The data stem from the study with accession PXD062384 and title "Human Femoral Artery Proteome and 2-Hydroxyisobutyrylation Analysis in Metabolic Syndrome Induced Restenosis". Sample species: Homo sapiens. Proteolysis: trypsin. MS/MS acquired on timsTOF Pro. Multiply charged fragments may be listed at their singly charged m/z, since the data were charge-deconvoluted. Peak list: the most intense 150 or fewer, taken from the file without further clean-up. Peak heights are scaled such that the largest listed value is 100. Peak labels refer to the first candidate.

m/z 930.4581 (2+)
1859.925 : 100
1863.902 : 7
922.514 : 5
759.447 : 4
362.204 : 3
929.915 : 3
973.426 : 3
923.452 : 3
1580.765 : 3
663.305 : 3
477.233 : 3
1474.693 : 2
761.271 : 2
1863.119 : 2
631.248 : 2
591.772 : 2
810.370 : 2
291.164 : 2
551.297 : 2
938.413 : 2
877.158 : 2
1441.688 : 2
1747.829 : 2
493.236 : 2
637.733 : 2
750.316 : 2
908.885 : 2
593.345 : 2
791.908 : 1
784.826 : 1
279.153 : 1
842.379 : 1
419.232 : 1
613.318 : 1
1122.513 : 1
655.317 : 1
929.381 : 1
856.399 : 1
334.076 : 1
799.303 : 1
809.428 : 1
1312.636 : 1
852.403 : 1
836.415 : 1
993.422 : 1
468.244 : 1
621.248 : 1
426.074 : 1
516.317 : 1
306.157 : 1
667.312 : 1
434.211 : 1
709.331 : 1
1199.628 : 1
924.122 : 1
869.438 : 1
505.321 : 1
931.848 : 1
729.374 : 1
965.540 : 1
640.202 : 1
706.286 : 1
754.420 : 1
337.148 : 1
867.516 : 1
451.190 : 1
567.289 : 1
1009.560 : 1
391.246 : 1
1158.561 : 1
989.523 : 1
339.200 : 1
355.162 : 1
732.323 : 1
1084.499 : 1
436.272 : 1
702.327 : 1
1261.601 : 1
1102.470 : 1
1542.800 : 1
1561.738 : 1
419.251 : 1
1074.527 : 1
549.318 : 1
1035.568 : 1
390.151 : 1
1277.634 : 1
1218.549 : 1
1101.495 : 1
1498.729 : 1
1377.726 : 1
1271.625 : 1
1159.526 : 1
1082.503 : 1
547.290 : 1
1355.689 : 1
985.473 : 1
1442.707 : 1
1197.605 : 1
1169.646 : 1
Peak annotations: 291.164 = y3, 362.204 = y4, 477.233 = y5, 663.305 = y7, 750.316 = y8, 938.413 = y10, 1441.688 = y14, 419.232 = b4, 547.290 = b5, 759.447 = b7, 922.514 = b8, 1009.560 = b9, 1197.605 = b11, 1498.729 = b14, 732.323 = y8-H2O, 1561.738 = y15-NH3, 391.246 = a4, 1859.925 = parent
Potential peptides:
#1 IPAHQVLYSTSGEN(deam)ASGK - 85%
Modifications: deamidation on N14
Formula: C80H126N22O29
Intensity explained: 57%
Bonds covered: 10 of 17
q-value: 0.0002
Protein: Myoferlin (MYOF, Q9NZM1)
Neutral mass: 1858.902 Da
Order not shown by the fragments: I1-H4, V6-L7, G12-E13, S16-K18